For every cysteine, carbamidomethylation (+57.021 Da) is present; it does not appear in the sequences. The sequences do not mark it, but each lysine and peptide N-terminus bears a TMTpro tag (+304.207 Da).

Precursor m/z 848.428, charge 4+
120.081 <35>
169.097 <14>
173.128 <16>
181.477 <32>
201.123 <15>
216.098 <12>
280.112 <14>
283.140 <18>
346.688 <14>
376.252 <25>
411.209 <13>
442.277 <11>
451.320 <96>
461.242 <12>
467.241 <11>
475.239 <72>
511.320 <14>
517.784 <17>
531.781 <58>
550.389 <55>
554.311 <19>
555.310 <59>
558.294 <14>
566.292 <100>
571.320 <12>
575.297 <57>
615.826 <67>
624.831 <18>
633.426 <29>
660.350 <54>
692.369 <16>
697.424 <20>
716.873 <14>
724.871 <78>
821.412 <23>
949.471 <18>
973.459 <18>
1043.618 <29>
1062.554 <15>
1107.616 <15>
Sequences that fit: no peptide assigned

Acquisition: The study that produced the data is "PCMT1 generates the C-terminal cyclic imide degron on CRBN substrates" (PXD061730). Organisms in this study: Homo sapiens and Mus musculus. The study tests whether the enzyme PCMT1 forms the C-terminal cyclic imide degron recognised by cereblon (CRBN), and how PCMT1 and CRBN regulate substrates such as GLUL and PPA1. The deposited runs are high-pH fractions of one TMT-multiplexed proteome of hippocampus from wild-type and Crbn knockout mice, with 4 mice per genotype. The sample: run type: fraction series; material: hippocampus; tmt channels: wild type and Crbn knockout mice (4 each); fraction: 10. Protease used: trypsin. Instrument: Orbitrap Eclipse (fragmentation by HCD).